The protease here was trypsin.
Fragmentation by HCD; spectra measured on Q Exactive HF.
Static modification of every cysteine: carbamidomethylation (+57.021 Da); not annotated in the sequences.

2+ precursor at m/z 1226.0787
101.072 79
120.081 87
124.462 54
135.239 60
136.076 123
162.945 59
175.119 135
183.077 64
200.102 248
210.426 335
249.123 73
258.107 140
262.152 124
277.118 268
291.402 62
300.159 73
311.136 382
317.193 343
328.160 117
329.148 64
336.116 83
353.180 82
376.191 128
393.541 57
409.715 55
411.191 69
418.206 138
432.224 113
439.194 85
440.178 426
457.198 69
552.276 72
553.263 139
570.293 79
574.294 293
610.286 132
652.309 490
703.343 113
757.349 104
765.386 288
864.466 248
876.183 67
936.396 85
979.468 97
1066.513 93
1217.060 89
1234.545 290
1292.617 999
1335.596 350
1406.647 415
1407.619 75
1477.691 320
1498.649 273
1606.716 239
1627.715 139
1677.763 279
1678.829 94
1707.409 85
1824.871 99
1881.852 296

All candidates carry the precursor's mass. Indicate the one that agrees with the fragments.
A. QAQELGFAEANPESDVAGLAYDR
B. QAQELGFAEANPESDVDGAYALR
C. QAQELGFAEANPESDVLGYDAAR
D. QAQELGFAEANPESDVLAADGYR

QAQELGFAEANPESDVLGYDAAR, listed as C.

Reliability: 0.99
Interpreted peaks:
1292.617  y12+
652.309  y6+
440.178  b4-NH3+
1406.647  y13+
311.136  b3-NH3+
317.193  y3+
1477.691  y14+
1881.852  y18+
765.386  y7+
1677.763  y16+
864.466  y8+
200.102  b2+
1606.716  y15+
258.107  QE internal
553.263  b5-NH3+
175.119  y1+
610.286  b6-NH3+
136.076  immonium Y
328.160  b3+
432.224  y4+
757.349  b7-NH3+
1824.871  y17+
979.468  y9+
1066.513  y10+
1217.060  precursor-H2O++
120.081  immonium F
439.194  b4-H2O+
336.116  GYD internal
101.072  a1+
570.293  b5+
552.276  b5-H2O+
457.198  b4+
183.077  b2-NH3+
Probably mixed in: EFVYDGLEYTSCGNLEGVQDR, 2+, precursor 1226.04. Ions: b2+ 277.118, y3+ 418.206, y5+ 574.294, y11+ 1234.545, y12+ 1335.596, y13+ 1498.649